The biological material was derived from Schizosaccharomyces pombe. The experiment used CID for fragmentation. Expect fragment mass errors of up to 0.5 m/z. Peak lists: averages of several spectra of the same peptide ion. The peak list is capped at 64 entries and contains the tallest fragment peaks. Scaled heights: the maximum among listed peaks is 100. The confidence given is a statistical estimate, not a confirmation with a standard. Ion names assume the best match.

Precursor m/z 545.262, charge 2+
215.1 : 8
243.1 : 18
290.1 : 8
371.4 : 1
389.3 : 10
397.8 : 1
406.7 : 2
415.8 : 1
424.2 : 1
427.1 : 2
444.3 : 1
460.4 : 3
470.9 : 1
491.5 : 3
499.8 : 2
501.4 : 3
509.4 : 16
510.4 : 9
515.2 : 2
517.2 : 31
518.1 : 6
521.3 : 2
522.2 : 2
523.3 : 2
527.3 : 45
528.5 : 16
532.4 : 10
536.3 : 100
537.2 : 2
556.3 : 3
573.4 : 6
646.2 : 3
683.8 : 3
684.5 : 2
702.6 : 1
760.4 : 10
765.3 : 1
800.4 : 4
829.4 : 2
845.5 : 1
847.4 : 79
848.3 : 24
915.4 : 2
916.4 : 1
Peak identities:
215.1	a2
243.1	b2
290.1	y2
389.3	y3
427.1	b4-NH3
460.4	y4
517.2	y5
518.1	y5 M+1
536.3	prec-H2O++
556.3	b5-NH3
573.4	b5
646.2	y6
760.4	y7
800.4	b8
847.4	y8
848.3	y8 M+1
Leading candidate: LESNEGAVDR
Probability correct: 99%
Modifications: none | Elemental formula: C43H72N14O19 | Calculated mass: 1088.5098 Da | Matched intensity: 70% | Backbone bonds with an ion: 7 of 9 | Protein: Pre-mRNA-splicing factor 38 (prp38, Q9UUD2) | Residues: 199-208